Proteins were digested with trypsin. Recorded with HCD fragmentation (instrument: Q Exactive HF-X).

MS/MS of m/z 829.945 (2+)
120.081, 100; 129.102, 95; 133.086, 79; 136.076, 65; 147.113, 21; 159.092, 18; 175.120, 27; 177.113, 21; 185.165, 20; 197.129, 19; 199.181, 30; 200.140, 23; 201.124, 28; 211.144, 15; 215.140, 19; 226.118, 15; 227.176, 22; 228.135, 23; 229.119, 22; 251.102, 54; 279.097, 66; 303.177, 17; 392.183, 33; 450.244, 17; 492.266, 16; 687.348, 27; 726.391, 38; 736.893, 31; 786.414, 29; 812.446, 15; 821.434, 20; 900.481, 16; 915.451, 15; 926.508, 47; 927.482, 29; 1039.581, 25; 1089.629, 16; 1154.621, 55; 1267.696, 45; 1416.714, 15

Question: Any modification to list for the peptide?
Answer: No, none.

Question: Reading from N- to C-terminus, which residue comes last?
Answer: Arginine, i.e. R.

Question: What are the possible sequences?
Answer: DYIIDLSLYLFQR
P(correct): 0.99

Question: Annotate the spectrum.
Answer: 175.120 -> y1 | 303.177 -> y2 | 450.244 -> y3 | 726.391 -> y5 | 926.508 -> y7 | 1039.581 -> y8 | 1154.621 -> y9 | 1267.696 -> y10 | 279.097 -> b2 | 392.183 -> b3 | 251.102 -> a2 | 821.434 -> prec-NH3++ | 199.181 -> int(II-CO) | 201.124 -> int(LS) | 227.176 -> int(II) | 229.119 -> int(ID) | 120.081 -> immonium F | 136.076 -> immonium Y

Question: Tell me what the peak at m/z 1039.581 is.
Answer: Peak at m/z 1039.581, assigned y8: the last 8 residues (LSLYLFQR), charge 1+.

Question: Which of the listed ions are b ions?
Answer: b2 and b3.

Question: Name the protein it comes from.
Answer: Interferon-induced very large GTPase 1 (Gvin1, Q80SU7), residues 2032 to 2044 (other genes whose proteins hold it: 1).

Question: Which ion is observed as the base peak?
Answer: The peak at m/z 120.081 belongs to immonium F, i.e. the immonium ion of phenylalanine.